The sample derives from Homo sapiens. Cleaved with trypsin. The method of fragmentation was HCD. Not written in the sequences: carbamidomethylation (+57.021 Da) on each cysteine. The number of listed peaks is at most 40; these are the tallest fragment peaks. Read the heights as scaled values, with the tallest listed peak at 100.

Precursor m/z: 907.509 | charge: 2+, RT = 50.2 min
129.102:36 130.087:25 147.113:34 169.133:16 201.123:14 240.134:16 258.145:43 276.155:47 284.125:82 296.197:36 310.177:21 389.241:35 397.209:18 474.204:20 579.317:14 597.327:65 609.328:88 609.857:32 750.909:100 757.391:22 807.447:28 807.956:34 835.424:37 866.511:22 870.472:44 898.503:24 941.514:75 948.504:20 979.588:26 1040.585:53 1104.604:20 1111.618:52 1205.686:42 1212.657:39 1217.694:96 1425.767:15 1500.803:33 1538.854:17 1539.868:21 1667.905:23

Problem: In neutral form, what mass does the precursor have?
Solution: The neutral mass is 1813.003 Da, from (m/z − 1.00728) × 2.

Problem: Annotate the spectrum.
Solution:
| m/z | ion |
|---|---|
| 147.11 | y1 |
| 276.16 | y2 |
| 389.24 | y3 |
| 609.33 | y5 |
| 835.42 | y7 |
| 948.50 | y8 |
| 1104.60 | y9 |
| 1217.69 | y10 |
| 1500.80 | y13 |
| 750.91 | y13 2+ |
| 807.45 | y14 2+ |
| 201.12 | b2 |
| 597.33 | b6 |
| 866.51 | b8 |
| 979.59 | b9 |
| 1205.69 | b11 |
| 1425.77 | b13 |
| 1538.85 | b14 |
| 1667.91 | b15 |
| 129.10 | y1-H2O |
| 130.09 | y1-NH3 |
| 258.15 | y2-H2O |
| 296.20 | b3-H2O |
| 579.32 | b6-H2O |
| 898.50 | p-H2O 2+ |
| 284.13 | PAD internal |
| 397.21 | LPAD internal |
| 807.96 | y14 2+ 13C |
| 1539.87 | b14 13C |

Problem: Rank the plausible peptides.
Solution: LSLPADIRLPEGYLEK (confidence 0.99)